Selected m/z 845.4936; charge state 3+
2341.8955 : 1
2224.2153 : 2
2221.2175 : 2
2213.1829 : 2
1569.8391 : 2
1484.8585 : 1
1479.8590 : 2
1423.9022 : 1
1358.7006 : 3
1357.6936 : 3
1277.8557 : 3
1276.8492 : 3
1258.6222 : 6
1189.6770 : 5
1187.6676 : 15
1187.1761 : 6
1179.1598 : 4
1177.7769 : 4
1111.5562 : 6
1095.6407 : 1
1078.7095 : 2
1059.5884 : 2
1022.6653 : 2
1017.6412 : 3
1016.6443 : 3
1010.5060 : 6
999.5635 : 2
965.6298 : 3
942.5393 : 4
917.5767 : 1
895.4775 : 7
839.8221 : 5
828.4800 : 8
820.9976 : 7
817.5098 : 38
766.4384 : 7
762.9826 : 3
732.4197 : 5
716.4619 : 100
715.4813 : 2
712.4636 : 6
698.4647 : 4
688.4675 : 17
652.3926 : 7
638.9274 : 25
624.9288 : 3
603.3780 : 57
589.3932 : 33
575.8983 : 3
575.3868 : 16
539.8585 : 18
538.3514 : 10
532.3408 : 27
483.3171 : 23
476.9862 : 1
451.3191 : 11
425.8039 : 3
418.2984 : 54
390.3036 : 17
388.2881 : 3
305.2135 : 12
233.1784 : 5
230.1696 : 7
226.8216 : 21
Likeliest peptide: [TMTpro]-IK[TMTpro]DLVVFTDENNSK[TMTpro] (prob. 0.99)
Calculated monoisotopic mass: 2533.4573 Da
Error: +0.6 ppm
Share of listed intensity explained: 43%
Bond coverage: 13 of 13
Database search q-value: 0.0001
Residues whose order the peaks leave open: none
Peaks accounted for:
| m/z | ion |
|---|---|
| 418.30 | b1+ |
| 589.39 | b5++ |
| 638.93 | b6++ |
| 483.32 | b3++ |
| 539.86 | b4++ |
| 390.30 | a1+ |
| 305.21 | intact tag |
| 451.32 | y1+ |
| 538.35 | y2+ |
| 766.44 | y4+ |
| 895.48 | y5+ |
| 652.39 | y3+ |
| 712.46 | b7++ |
| 1010.51 | y6+ |
| 1111.56 | y7+ |
| 1258.62 | y8+ |
| 839.82 | p-NH3+++ |
| 1177.78 | b5+ |
| 1358.70 | y9+ M+1 |
| 1277.86 | b6+ M+1 |
| 965.63 | b3+ |
| 762.98 | b8++ |
| 425.80 | b2++ |
| 1357.69 | y9+ |
| 1276.85 | b6+ |
| 1078.71 | b4+ |
| 1569.84 | y11+ |
| 1423.90 | b7+ |

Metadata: Digestion of the proteins employed trypsin. Acquisition instrument: Orbitrap Fusion Lumos.